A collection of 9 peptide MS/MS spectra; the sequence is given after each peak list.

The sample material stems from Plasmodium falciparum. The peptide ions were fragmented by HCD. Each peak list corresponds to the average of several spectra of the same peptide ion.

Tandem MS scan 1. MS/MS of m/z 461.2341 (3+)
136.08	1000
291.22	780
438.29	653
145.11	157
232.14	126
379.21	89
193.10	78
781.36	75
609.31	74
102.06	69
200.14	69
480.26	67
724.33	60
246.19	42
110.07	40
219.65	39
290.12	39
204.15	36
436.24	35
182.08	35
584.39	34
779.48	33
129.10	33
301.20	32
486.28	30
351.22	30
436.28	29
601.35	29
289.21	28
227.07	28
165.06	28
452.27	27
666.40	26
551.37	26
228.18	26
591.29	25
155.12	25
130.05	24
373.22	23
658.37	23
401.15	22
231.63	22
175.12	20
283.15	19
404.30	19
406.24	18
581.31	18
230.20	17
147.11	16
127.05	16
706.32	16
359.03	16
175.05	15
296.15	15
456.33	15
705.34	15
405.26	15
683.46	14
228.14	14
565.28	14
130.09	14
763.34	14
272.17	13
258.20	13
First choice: (itraq4)-SFTEDGYFK(itraq4)
ID confidence: firm
Molecular formula: C59[13C]6H92N12[15N]2O19
Peak identities: {"imm. E": 102.06, "imm. Y": 136.08, "tag ion": 145.11, "a(1)": 204.15, "y(2)++": 219.65, "b(1)": 232.14, "y(1)": 291.22, "a(2)": 351.22, "b(2)": 379.21, "y(2)": 438.29, "a(3)": 452.27, "b(3)": 480.26, "a(4)": 581.31, "b(4)-H2O": 591.29, "y(3)": 601.35, "b(4)": 609.31, "y(4)": 658.37, "b(5)-H2O": 706.32, "b(5)": 724.33, "b(6)-H2O": 763.34, "b(6)": 781.36}

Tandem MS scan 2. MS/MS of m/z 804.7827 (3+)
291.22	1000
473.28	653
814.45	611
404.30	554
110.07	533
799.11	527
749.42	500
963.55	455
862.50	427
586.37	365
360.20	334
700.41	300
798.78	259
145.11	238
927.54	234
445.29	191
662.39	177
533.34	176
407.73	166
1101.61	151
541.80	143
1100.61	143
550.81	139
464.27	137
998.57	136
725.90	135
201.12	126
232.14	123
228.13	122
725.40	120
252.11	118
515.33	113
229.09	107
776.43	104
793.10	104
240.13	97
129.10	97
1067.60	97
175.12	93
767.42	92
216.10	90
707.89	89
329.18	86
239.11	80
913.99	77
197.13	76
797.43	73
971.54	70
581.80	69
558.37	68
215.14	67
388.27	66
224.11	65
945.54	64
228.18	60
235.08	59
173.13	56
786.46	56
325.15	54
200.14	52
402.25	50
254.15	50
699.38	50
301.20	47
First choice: (itraq4)-SQLLNNIASLNHTLSEEIK(itraq4)
ID confidence: firm
Molecular formula: C99[13C]6H178N28[15N]2O34
Peak identities: {"imm. H": 110.07, "tag ion": 145.11, "int(SL-CO)": 173.13, "int(TL-H2O)": 197.13, "int(LN-CO)": 200.14, "int(SL)": 201.12, "int(TL)": 215.14, "int(NH-CO)": 224.11, "int(LN)": 228.13, "int(NN)": 229.09, "b(1)": 232.14, "int(HT)": 239.11, "int(NH)": 252.11, "y(1)": 291.22, "b(2)": 360.20, "y(2)": 404.30, "a(3)": 445.29, "b(3)": 473.28, "y(3)-H2O": 515.33, "y(3)": 533.34, "y(8)-H2O++": 541.80, "y(8)++": 550.81, "a(4)": 558.37, "b(4)": 586.37, "y(4)": 662.39, "y(11)-NH3++": 699.38, "b(5)": 700.41, "y(11)++": 707.89, "b(12)++": 725.40, "b(12)++ 13C": 725.90, "y(5)": 749.42, "a(6)": 786.46, "b(6)-NH3": 797.43, "precursor-H2O+++": 798.78, "precursor-NH3+++": 799.11, "b(6)": 814.45, "y(6)": 862.50, "y(15)++": 913.99, "b(7)": 927.54, "y(7)-H2O": 945.54, "y(7)": 963.55, "b(8)": 998.57, "b(9)-H2O": 1067.60, "y(8)": 1100.61, "y(8) 13C": 1101.61}

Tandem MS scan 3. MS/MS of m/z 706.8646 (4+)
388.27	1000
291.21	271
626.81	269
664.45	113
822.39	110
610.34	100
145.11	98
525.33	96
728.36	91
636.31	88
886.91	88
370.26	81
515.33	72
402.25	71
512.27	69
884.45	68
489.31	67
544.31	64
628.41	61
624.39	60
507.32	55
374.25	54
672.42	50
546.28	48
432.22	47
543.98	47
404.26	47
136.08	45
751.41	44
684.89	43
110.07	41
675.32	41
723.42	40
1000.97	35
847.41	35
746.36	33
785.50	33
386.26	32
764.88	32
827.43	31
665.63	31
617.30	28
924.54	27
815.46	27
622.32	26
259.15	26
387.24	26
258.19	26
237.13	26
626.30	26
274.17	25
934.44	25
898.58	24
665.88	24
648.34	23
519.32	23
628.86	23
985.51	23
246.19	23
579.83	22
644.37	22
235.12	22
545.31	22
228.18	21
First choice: (itraq4)-NVYDK(itraq4)DNDYIDELDTVVHPK(itraq4)
ID confidence: firm
Molecular formula: C117[13C]9H194N29[15N]3O41
Peak identities: {"imm. H": 110.07, "imm. Y": 136.08, "tag ion": 145.11, "int(HP)": 235.12, "int(VH)": 237.13, "b(1)": 259.15, "y(1)": 291.21, "y(2)-H2O": 370.26, "y(2)": 388.27, "y(3)-H2O": 507.32, "b(6)++": 512.27, "y(3)": 525.33, "int(DK(itraq4)DN)": 617.30, "y(4)": 624.39, "b(8)++": 626.81, "b(4)": 636.31, "b(10)++": 764.88, "b(11)++": 822.39, "b(12)++": 886.91, "b(14)++": 1000.97}

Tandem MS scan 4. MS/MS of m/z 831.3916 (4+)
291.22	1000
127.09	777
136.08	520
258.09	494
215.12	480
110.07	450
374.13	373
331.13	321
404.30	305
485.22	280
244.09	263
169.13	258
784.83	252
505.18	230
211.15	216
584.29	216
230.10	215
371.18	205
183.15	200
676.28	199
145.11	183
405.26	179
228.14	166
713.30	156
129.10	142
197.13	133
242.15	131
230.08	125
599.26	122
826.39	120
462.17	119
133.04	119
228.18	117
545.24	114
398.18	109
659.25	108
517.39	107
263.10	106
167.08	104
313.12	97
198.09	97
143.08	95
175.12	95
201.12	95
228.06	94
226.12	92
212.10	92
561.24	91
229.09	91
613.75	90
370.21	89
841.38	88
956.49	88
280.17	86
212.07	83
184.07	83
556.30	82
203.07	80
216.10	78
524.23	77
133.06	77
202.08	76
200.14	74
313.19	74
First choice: (itraq4)-NNNNEDEDHLNDLC(cam)YSPLLM(ox)EDIIK(itraq4)
ID confidence: good
Molecular formula: C134[13C]6H220N36[15N]2O51S2
Peak identities: {"imm. H": 110.07, "imm. C(cam)": 133.04, "imm. Y": 136.08, "tag ion": 145.11, "y(1)": 291.22, "y(2)": 404.30, "y(3)": 517.39, "int(LC(cam)YS)": 524.23, "b(9)++": 613.75, "b(5)-NH3": 713.30, "b(12)++": 784.83, "b(13)++": 841.38}

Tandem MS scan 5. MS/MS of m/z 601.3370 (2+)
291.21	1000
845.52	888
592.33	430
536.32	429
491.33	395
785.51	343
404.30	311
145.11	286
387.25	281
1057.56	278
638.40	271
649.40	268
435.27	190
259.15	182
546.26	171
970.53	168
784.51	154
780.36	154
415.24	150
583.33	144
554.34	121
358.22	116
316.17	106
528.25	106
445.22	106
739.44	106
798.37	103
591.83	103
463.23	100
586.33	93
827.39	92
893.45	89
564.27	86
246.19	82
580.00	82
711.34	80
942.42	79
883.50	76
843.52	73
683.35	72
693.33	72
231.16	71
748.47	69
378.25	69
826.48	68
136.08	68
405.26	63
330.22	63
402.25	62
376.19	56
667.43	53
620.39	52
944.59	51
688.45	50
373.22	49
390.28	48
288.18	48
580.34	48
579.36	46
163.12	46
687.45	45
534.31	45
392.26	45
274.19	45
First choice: (itraq4)-SSGSTFSIK(itraq4)
ID confidence: firm
Molecular formula: C47[13C]6H88N12[15N]2O17
Peak identities: {"tag ion": 145.11, "y(1)-NH3": 274.19, "y(1)": 291.21, "b(3)": 376.19, "y(2)": 404.30, "b(4)-H2O": 445.22, "b(4)": 463.23, "y(3)": 491.33, "b(5)-H2O": 546.26, "b(5)": 564.27, "precursor-H2O++": 592.33, "y(4)-H2O": 620.39, "y(4)": 638.40, "a(6)": 683.35, "b(6)-H2O": 693.33, "b(6)": 711.34, "y(5)": 739.44, "b(7)-H2O": 780.36, "b(7)": 798.37, "y(6)": 826.48, "y(7)": 883.50, "b(8)-H2O": 893.45, "y(8)": 970.53}

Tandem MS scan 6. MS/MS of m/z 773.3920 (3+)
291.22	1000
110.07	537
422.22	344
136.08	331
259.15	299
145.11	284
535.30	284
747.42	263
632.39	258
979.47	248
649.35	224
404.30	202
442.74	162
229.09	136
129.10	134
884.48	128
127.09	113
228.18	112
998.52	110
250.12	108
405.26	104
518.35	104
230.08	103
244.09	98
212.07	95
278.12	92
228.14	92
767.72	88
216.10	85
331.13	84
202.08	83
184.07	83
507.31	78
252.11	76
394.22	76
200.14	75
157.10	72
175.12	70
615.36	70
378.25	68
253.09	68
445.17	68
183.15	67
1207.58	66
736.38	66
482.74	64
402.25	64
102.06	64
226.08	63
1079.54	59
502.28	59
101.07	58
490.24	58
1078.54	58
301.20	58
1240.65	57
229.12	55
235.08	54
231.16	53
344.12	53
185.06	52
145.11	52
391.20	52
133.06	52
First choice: (itraq4)-NYINSQDVELNHDNNIK(itraq4)
ID confidence: firm
Molecular formula: C93[13C]6H156N28[15N]2O34
Peak identities: {"imm. Q": 101.07, "imm. E": 102.06, "imm. H": 110.07, "imm. Y": 136.08, "tag ion": 145.11, "int(NS-H2O)": 184.07, "int(IN-CO)": 200.14, "int(NS)": 202.08, "int(SQ)": 216.10, "int(IN)": 228.14, "int(NN)": 229.09, "int(VE)": 229.12, "int(DN)": 230.08, "a(1)": 231.16, "int(QD)": 244.09, "int(NH)": 252.11, "int(HD)": 253.09, "b(1)": 259.15, "y(1)": 291.22, "int(SQD)": 331.13, "int(DNN)": 344.12, "int(YIN)": 391.20, "a(2)": 394.22, "y(2)": 404.30, "b(2)": 422.22, "y(6)++": 442.74, "int(NSQD)": 445.17, "a(3)": 507.31, "y(3)": 518.35, "b(3)": 535.30, "y(4)-NH3": 615.36, "y(4)": 632.39, "b(4)": 649.35, "b(5)": 736.38, "y(5)": 747.42, "precursor-NH3+++": 767.72, "y(6)": 884.48, "b(7)": 979.47, "y(7)": 998.52, "b(8)": 1078.54, "b(8) 13C": 1079.54, "b(9)": 1207.58, "y(9)": 1240.65}

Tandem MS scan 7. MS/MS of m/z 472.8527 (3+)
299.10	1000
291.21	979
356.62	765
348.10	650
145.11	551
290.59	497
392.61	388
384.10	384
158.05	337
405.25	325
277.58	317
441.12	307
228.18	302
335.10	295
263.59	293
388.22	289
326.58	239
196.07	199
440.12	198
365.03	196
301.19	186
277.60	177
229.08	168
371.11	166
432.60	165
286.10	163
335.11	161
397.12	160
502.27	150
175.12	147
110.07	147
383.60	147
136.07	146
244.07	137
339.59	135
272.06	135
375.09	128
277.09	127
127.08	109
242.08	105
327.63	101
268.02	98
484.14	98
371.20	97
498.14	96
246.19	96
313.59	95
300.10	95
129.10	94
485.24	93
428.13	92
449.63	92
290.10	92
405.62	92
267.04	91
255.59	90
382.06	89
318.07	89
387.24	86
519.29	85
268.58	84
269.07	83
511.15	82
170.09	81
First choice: (itraq4)-NS(ph)Y(ph)DNNNK(itraq4)
ID confidence: good
Molecular formula: C46[13C]6H83N15[15N]2O25P2
Peak identities: {"imm. Y": 136.07, "y(1)": 291.21, "y(2)-H2O": 387.24, "y(2)-NH3": 388.22, "y(2)": 405.25, "y(3)-NH3": 502.27, "y(3)": 519.29}

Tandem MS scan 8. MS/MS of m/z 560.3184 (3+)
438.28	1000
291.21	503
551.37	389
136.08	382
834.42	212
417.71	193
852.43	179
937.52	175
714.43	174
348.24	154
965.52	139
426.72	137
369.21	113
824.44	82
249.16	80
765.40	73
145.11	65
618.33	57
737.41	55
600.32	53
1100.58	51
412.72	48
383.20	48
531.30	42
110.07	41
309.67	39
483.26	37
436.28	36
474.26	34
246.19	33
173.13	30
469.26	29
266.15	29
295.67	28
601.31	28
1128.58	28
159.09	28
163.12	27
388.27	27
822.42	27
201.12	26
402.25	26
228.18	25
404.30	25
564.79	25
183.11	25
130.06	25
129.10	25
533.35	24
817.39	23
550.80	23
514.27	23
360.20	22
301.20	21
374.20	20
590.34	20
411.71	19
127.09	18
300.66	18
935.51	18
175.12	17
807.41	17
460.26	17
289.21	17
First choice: (itraq4)-RTESFSLYIFK(itraq4)
ID confidence: firm
Molecular formula: C74[13C]6H123N17[15N]2O20
Peak identities: {"imm. Y": 136.08, "tag ion": 145.11, "int(SL-CO)": 173.13, "int(SL-H2O)": 183.11, "int(SL)": 201.12, "b(3)++": 266.15, "y(1)": 291.21, "b(4)-H2O++": 300.66, "b(4)++": 309.67, "b(5)-H2O++": 374.20, "b(5)++": 383.20, "b(6)-H2O++": 417.71, "b(6)++": 426.72, "y(2)": 438.28, "b(7)-H2O++": 474.26, "b(7)++": 483.26, "b(3)-NH3": 514.27, "b(3)": 531.30, "y(3)-H2O": 533.35, "y(3)": 551.37, "b(8)++": 564.79, "a(4)": 590.34, "b(4)-H2O": 600.32, "b(4)-NH3": 601.31, "b(4)": 618.33, "y(4)": 714.43, "a(5)": 737.41, "b(5)": 765.40, "a(6)": 824.44, "b(6)-H2O": 834.42, "b(6)": 852.43, "a(7)": 937.52, "b(7)": 965.52, "a(8)": 1100.58, "b(8)": 1128.58}

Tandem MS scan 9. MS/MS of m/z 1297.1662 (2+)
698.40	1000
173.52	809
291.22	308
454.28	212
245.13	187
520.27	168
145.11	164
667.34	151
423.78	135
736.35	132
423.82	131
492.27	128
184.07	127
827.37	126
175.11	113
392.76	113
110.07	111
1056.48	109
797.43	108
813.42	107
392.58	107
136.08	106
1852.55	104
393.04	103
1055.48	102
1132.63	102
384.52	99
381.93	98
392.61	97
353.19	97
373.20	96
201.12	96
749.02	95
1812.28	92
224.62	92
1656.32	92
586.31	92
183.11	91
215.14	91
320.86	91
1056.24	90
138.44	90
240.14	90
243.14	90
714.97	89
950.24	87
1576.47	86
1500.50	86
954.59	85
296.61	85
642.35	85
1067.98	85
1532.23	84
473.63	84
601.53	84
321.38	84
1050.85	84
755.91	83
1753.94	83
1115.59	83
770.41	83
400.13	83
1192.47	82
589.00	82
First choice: (itraq4)-NNFFC(cam)IDELGLDISIPFYK(itraq4)
ID confidence: good
Molecular formula: C116[13C]6H181N25[15N]2O33S
Peak identities: {"imm. Y": 136.08, "tag ion": 145.11, "y(1)": 291.22, "b(2)": 373.20, "y(2)": 454.28, "a(3)": 492.27, "b(3)": 520.27, "b(4)": 667.34, "y(4)": 698.40, "b(5)": 827.37, "b(7)": 1055.48, "b(7) 13C": 1056.48}